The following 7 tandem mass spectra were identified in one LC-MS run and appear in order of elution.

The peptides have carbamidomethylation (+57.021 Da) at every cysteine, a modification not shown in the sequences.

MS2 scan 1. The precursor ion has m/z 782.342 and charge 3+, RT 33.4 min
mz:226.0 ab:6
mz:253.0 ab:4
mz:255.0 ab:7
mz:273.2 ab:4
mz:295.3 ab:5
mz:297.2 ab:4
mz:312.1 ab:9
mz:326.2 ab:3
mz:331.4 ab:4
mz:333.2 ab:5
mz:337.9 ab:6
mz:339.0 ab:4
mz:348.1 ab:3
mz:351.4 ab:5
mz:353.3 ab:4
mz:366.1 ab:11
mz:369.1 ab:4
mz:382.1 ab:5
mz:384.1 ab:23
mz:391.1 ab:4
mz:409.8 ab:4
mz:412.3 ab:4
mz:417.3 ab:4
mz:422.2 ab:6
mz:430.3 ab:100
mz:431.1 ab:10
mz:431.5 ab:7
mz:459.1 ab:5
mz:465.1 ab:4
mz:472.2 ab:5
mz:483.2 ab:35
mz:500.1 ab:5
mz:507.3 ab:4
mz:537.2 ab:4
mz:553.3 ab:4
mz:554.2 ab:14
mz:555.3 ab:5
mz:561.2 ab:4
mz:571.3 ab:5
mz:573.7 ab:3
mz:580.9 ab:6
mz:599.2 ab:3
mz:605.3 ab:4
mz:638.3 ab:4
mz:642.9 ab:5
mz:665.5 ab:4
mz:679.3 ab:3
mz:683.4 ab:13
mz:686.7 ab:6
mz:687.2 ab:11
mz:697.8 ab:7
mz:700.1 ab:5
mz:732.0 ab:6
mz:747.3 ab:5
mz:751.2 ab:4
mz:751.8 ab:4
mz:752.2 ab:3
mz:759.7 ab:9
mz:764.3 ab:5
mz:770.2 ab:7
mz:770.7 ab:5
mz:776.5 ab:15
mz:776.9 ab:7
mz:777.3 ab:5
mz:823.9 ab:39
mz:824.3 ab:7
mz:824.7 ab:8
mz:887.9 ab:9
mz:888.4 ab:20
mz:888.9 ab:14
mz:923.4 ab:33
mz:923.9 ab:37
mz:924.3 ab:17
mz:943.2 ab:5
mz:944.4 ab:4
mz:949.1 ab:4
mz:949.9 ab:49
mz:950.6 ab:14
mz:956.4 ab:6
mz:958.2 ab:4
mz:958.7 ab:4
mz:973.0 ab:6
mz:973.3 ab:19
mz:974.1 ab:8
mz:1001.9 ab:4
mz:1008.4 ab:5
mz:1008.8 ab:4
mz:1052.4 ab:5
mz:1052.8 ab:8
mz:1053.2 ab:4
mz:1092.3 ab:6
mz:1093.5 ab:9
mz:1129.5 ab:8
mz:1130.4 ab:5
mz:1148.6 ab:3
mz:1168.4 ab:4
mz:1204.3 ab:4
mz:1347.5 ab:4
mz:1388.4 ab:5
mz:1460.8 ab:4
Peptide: QNSAVAESGEPDSDDAARDPSAR (0.99)
Calculated monoisotopic mass: 2344.0163 Da | Precursor neutral mass: 2344.004 Da
Peak labels: 312.1 b3-18, 333.2 y3, 384.1 b4-17, 412.3 y4-18, 430.3 y4, 431.1 y4 13C, 483.2 b5-17, 553.3 b6-18, 554.2 b6-17, 555.3 b6-17 13C, 571.3 b6, 580.9 y11^2, 638.3 y12^2, 683.4 y6-18 or b7-17, 687.2 y13^2, 776.5 parent-18^3, 888.4 y17^2, 923.4 y18^2, 956.4 b10-17, 973.0 y19^2, 973.3 b10

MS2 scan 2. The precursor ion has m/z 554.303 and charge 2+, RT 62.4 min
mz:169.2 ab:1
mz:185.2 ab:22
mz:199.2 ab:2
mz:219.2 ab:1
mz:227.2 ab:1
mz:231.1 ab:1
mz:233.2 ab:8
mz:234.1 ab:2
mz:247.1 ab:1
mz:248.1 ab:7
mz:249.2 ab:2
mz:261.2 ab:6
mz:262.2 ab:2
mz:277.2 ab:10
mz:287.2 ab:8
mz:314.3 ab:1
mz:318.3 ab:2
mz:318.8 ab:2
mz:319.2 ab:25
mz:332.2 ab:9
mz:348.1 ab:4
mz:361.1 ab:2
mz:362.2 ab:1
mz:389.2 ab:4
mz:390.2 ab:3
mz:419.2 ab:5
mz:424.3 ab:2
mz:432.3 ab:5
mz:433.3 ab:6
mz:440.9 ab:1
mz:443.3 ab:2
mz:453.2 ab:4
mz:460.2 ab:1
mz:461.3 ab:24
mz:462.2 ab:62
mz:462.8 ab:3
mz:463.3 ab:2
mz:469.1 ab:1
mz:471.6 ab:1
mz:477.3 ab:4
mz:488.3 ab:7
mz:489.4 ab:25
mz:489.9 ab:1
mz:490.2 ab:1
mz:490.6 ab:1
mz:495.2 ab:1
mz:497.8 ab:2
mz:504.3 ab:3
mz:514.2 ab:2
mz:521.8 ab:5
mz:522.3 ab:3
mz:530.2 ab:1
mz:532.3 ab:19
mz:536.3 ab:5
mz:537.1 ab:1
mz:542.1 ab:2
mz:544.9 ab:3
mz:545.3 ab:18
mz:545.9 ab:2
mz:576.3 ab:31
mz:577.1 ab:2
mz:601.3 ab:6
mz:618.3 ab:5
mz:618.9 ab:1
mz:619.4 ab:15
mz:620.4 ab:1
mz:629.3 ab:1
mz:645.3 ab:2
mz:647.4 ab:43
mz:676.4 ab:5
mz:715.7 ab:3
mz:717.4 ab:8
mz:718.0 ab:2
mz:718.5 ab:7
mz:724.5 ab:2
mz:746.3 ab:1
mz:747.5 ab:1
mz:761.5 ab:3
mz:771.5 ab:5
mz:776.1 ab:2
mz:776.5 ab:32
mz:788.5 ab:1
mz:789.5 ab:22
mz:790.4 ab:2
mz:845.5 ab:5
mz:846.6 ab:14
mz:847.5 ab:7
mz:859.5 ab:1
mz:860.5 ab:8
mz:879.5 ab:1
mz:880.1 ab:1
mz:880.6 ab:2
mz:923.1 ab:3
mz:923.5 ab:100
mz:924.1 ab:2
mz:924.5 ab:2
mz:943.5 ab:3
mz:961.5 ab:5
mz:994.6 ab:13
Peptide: IAFEASGIATK (0.99)
Calculated monoisotopic mass: 1106.5972 Da | Precursor neutral mass: 1106.591 Da
Peak labels: 185.2 b2, 248.1 y2, 319.2 y3, 332.2 b3, 432.3 y4, 433.3 a4, 461.3 b4, 462.2 y9^2, 489.4 y5, 497.8 y10^2, 504.3 a5, 532.3 b5, 545.3 parent-18^2, 576.3 y6, 601.3 b6-18, 619.4 b6, 620.4 b6 13C, 647.4 y7, 676.4 b7, 761.5 a8, 771.5 b8-18, 776.5 y8, 789.5 b8, 790.4 b8 13C, 860.5 b9, 923.5 y9, 943.5 b10-18, 961.5 b10, 994.6 y10

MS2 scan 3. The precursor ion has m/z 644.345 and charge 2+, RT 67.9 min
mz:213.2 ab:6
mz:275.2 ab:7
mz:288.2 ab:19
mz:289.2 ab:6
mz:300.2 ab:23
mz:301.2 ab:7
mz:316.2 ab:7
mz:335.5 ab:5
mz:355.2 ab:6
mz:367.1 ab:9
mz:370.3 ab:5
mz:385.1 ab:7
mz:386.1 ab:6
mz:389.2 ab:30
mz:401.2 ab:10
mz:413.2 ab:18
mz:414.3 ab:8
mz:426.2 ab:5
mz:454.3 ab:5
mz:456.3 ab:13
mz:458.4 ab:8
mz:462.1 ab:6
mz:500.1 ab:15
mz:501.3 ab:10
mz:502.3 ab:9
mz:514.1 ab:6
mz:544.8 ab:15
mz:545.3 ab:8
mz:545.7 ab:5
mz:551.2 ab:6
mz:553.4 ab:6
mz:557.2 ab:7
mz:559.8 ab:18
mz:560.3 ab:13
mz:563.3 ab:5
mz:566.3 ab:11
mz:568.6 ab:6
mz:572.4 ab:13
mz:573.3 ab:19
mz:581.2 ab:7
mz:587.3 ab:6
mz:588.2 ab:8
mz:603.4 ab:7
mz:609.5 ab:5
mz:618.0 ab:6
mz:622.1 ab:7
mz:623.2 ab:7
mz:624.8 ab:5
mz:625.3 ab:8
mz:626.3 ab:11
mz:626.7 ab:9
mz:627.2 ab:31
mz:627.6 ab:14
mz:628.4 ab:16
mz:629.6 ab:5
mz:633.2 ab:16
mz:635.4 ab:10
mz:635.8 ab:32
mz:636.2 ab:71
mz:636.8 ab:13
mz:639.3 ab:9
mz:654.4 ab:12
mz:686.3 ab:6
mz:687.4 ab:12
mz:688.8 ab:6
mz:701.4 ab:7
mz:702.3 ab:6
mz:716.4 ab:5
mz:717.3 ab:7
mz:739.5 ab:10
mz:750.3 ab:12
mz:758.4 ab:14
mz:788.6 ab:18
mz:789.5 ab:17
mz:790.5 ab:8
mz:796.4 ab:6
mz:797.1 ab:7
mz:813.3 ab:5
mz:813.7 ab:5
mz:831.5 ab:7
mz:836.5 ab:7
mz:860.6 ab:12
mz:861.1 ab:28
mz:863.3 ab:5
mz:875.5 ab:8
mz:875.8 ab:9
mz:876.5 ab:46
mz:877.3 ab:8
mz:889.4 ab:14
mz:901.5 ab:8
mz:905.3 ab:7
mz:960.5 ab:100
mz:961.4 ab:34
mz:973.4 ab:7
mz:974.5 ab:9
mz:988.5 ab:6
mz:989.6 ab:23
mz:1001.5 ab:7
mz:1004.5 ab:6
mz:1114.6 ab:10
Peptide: AVEISSENGLLR (0.90)
Calculated monoisotopic mass: 1286.6830 Da | Precursor neutral mass: 1286.675 Da
Peak labels: 288.2 y2, 300.2 b3, 385.1 a4, 401.2 y3, 413.2 b4, 458.4 y4, 500.1 b5, 572.4 y5, 587.3 b6, 635.8 parent-18^2, 636.2 parent-17^2, 701.4 y6, 716.4 b7, 788.6 y7, 813.3 b8-17, 875.5 y8, 988.5 y9

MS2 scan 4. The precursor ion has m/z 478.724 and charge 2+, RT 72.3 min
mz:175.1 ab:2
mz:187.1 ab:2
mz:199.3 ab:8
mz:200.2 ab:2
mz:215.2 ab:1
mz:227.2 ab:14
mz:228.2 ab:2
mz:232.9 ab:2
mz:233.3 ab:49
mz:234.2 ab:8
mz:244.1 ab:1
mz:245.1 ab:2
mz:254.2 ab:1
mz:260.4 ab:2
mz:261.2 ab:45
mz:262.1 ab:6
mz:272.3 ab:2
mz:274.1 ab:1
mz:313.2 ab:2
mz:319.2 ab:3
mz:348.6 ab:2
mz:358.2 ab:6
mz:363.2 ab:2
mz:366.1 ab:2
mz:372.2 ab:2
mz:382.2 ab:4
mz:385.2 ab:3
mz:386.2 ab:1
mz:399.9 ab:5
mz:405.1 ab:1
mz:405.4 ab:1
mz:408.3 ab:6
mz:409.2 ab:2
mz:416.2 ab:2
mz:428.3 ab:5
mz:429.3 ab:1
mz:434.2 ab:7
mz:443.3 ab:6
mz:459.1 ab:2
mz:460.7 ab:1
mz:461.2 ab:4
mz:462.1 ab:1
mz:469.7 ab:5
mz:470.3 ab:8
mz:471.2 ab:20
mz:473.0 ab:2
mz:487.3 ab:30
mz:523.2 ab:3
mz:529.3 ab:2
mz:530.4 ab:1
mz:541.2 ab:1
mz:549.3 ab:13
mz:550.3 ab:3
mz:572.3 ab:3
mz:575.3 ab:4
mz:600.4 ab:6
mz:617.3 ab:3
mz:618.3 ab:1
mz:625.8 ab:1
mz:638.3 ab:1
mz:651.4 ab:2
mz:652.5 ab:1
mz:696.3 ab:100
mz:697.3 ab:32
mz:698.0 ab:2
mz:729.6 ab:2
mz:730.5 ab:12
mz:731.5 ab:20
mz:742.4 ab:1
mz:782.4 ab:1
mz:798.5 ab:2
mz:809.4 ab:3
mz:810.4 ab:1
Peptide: FLFDDGSR (0.99)
Calculated monoisotopic mass: 955.4399 Da | Precursor neutral mass: 955.433 Da
Peak labels: 233.3 a2, 261.2 b2, 262.1 y2, 319.2 y3, 408.3 b3, 409.2 b3 13C, 434.2 y4, 469.7 parent-18^2, 523.2 b4, 549.3 y5, 550.3 y5 13C, 696.3 y6, 697.3 y6 13C, 809.4 y7, 810.4 y7 13C

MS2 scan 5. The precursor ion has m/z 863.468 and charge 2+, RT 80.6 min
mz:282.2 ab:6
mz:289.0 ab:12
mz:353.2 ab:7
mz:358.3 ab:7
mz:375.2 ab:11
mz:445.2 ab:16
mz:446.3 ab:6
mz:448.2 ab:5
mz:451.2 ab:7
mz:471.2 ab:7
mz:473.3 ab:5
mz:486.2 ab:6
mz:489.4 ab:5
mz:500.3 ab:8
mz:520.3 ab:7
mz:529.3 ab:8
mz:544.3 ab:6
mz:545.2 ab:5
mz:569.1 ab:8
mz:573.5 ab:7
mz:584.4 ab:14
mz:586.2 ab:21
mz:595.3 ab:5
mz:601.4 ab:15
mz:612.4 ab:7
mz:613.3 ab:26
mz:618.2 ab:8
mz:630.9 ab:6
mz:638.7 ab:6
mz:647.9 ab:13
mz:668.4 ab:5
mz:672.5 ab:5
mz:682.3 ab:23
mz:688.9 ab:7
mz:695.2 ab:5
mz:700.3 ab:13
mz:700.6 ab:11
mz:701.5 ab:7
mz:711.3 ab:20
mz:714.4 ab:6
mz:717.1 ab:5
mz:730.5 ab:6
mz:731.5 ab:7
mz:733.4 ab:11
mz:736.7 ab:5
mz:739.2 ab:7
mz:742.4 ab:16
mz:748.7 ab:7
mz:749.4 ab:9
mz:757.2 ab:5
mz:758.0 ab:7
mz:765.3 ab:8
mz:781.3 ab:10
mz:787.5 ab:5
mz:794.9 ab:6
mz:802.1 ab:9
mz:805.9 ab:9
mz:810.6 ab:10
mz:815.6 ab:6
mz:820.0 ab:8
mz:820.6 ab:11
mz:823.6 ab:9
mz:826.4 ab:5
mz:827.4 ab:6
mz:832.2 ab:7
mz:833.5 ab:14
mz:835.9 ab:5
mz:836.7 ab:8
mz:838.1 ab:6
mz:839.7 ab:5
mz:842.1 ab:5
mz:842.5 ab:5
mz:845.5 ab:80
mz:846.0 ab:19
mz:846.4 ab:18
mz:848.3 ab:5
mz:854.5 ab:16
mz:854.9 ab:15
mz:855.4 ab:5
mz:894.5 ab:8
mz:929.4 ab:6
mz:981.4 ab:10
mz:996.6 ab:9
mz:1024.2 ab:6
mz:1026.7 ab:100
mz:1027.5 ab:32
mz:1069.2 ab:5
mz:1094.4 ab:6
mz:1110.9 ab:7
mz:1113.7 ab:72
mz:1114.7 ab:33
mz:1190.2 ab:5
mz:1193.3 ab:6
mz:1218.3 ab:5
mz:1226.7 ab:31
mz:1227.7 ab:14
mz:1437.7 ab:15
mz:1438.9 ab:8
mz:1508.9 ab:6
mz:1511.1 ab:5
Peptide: EVAAELSPGQSLVGVAAK (0.99)
Calculated monoisotopic mass: 1724.9309 Da | Precursor neutral mass: 1724.921 Da
Peak labels: 282.2 b3-18, 289.0 y3, 353.2 b4-18, 445.2 y5, 446.3 y5 13C, 500.3 b5, 544.3 y6, 595.3 b6-18, 613.3 b6, 672.5 a7, 682.3 b7-18, 700.3 b7, 749.4 y16^2, 1026.7 y11, 1027.5 y11 13C, 1113.7 y12, 1114.7 y12 13C, 1226.7 y13, 1227.7 y13 13C, 1437.7 b15, 1438.9 b15 13C, 1508.9 b16

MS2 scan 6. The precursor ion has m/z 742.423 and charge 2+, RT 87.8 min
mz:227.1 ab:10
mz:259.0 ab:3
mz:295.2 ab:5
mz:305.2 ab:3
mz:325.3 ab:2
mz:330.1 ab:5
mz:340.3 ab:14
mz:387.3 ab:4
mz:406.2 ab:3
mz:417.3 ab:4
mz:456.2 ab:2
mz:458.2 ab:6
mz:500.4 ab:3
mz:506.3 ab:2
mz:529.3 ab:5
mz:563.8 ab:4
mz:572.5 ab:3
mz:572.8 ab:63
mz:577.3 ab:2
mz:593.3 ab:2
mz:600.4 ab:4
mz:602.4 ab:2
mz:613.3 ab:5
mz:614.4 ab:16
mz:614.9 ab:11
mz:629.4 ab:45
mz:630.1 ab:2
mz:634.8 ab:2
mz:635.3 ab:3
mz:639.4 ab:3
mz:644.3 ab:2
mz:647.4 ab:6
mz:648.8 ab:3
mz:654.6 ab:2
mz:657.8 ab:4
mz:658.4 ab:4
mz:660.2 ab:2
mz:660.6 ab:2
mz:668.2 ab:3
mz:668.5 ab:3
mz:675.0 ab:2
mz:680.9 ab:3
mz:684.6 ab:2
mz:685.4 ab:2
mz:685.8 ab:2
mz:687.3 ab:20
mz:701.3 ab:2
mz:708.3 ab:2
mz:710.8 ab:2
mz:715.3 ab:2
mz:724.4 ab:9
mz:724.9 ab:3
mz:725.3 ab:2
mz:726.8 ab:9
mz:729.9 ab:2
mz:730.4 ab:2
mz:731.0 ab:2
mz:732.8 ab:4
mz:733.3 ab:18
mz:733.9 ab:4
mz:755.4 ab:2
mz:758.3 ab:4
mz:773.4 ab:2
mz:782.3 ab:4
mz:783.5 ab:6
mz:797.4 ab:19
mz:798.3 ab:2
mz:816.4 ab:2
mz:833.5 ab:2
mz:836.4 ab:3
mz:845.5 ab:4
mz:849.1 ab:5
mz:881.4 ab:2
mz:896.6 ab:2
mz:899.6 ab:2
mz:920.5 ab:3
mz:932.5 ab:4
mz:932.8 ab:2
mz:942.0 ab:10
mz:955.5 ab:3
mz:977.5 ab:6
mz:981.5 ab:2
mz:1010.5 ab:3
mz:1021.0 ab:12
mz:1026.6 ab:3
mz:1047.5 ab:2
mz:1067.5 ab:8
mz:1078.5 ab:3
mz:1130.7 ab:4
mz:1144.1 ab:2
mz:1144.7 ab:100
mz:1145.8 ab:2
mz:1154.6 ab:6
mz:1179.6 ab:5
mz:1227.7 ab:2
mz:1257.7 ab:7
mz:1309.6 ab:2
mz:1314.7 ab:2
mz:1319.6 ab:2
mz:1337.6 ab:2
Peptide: ILLPDSSASAAALVR (0.99)
Calculated monoisotopic mass: 1482.8406 Da | Precursor neutral mass: 1482.831 Da
Peak labels: 227.1 b2, 340.3 b3, 387.3 y3, 458.2 y4, 529.3 y5, 572.8 y12^2, 600.4 y6, 629.4 y13^2, 639.4 b6, 687.3 y7, 733.3 parent-18^2, 758.3 y8, 797.4 b8, 798.3 b8 13C, 845.5 y9, 932.5 y10, 955.5 b10, 1026.6 b11, 1047.5 y11, 1144.7 y12, 1145.8 y12 13C, 1257.7 y13

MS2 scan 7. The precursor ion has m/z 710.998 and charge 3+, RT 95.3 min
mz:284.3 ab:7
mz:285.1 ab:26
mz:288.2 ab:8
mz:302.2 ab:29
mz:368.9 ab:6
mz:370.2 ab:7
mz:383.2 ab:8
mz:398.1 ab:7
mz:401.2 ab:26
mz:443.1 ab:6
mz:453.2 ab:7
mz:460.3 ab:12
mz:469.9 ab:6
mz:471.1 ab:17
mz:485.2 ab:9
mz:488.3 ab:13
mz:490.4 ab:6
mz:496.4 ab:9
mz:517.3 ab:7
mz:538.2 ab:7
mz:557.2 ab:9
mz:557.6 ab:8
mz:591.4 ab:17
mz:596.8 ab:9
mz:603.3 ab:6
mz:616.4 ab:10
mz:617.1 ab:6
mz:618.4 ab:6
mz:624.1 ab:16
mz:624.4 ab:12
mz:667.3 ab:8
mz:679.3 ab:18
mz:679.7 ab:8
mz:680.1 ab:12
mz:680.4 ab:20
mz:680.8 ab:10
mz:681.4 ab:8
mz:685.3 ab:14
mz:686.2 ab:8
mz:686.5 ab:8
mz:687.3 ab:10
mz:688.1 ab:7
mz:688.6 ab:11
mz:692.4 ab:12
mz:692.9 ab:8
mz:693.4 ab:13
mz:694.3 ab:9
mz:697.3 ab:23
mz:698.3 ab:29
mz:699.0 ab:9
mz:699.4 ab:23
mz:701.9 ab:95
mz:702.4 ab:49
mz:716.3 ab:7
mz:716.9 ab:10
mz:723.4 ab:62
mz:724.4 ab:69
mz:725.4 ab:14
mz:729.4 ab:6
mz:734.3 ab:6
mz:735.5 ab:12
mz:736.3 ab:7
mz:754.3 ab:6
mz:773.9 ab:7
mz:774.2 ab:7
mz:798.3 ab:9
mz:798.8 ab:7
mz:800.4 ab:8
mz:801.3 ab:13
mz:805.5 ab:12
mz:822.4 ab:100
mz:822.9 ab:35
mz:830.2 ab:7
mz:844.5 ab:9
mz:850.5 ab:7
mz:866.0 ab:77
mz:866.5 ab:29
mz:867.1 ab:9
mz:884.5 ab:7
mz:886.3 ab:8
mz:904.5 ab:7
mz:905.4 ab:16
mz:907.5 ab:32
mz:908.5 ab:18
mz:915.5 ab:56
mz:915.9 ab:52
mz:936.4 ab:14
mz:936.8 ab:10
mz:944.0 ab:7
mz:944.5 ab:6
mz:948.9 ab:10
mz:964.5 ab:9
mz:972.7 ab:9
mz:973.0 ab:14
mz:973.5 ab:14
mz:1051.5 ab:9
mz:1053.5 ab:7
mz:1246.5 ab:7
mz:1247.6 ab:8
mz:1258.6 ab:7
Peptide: WDVSPDAIGEGGFGSVHLCK (0.99)
Calculated monoisotopic mass: 2129.9840 Da | Precursor neutral mass: 2129.972 Da
Peak labels: 302.2 b2, 383.2 b3-18, 401.2 b3, 488.3 b4, 557.2 y4, 624.4 y12^2, 680.8 y13^2, 716.3 y14^2, 729.4 b15-18^2, 773.9 y15^2, 800.4 y7, 822.4 y16^2, 866.0 y17^2, 884.5 b8, 915.5 y18^2, 973.0 y19^2, 1247.6 y12

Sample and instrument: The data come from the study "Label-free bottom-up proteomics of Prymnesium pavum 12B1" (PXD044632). Species sampled: Prymnesium parvum. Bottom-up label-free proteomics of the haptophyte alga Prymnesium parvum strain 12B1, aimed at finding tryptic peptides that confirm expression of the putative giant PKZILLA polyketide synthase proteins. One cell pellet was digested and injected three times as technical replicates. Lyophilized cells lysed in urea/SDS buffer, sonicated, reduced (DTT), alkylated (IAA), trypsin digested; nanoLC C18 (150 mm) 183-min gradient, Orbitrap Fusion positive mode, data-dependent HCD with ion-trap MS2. Conditions of this sample: strain: 12B1; material: lyophilized cell pellet; extract: tryptic peptides (urea/SDS lysate). The protein sample was treated with trypsin for digestion. Instrument = Orbitrap Fusion; fragmentation = CID. Expect fragment mass errors of up to 0.5 m/z.